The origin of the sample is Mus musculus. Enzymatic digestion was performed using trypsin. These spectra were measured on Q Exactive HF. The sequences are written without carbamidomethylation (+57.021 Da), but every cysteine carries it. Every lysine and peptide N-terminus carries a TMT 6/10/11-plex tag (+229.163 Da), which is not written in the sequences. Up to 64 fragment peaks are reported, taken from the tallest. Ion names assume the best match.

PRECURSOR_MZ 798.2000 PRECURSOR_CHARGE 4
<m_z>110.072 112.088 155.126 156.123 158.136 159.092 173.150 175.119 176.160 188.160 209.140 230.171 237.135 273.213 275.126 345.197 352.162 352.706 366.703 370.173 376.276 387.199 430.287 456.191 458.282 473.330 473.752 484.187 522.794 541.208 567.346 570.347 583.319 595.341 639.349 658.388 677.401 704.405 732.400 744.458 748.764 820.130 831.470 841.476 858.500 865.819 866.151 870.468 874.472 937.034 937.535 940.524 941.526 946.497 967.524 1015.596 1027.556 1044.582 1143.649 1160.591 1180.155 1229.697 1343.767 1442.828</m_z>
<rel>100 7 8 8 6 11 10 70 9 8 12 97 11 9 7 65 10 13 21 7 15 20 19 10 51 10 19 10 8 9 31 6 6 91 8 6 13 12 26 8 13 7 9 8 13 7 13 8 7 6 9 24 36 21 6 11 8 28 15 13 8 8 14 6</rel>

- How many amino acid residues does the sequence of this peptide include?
  Length: 21 residues.

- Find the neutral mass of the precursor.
  3188.771 Da, where the mass equals 4 times (m/z − 1.00728).

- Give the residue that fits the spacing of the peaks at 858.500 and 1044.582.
  Gap of 186.082 observed, consistent with residue mass 186.079 for tryptophan (W).

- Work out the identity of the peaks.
  175.12: y1, 387.20: y3, 744.46: y4, 858.50: y5, 1044.58: y6, 522.79: y6²⁺, 1143.65: y7, 1343.77: y9, 1442.83: y10, 1015.60: y13²⁺, 677.40: y13³⁺, 748.76: y15³⁺, 1180.16: y16²⁺, 1229.70: y17²⁺, 820.13: y17³⁺, 865.82: y18³⁺, 345.20: b1, 458.28: b2, 595.34: b3, 732.40: b4, 366.70: b4²⁺, 831.47: b5, 946.50: b6, 473.75: b6²⁺, 1160.59: b8, 874.47: b11²⁺, 583.32: b11³⁺, 967.52: b13²⁺, 370.17: y3-NH3, 841.48: y5-NH3, 1027.56: b7-H2O, 430.29: a2, 567.35: a3, 704.41: a4, 209.14: int. HV-CO, 237.14: int. HV, 275.13: int. HH, 352.16: int. HVD, 570.35: int. KPD, 658.39: int. WNK, 110.07: immonium H, 112.09: immonium R-NH3, 159.09: immonium W, 230.17: whole tag, 866.15: y18³⁺+i

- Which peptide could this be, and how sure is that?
  DLHHVDVDKTEVSLVWNKPDR
Reliability: 99%